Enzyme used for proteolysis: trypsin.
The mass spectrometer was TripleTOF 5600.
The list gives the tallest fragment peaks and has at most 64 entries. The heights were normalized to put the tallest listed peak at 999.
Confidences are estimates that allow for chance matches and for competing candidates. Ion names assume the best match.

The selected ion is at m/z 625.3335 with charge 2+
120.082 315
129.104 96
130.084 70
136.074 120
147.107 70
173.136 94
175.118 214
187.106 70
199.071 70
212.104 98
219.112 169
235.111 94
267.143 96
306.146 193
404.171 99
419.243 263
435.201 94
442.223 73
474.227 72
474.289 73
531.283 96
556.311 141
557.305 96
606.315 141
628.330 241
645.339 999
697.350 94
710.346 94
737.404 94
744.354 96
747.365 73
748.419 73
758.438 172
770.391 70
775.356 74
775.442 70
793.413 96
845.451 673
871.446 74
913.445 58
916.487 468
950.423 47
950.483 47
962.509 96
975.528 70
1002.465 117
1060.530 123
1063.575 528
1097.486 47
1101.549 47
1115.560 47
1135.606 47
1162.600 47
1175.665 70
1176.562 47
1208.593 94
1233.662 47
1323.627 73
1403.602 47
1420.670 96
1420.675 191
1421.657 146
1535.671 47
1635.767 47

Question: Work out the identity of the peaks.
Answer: 175.118 -> y1; 435.201 -> y3; 645.339 -> y5; 845.451 -> y7; 916.487 -> y8; 1063.575 -> y9; 187.106 -> b2; 474.227 -> b5-H2O; 219.112 -> FA internal; 306.146 -> FAS internal; 120.082 -> immonium F

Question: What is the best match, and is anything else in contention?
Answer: SVFASLPLMER
Conf.: 99%
Close rivals: none close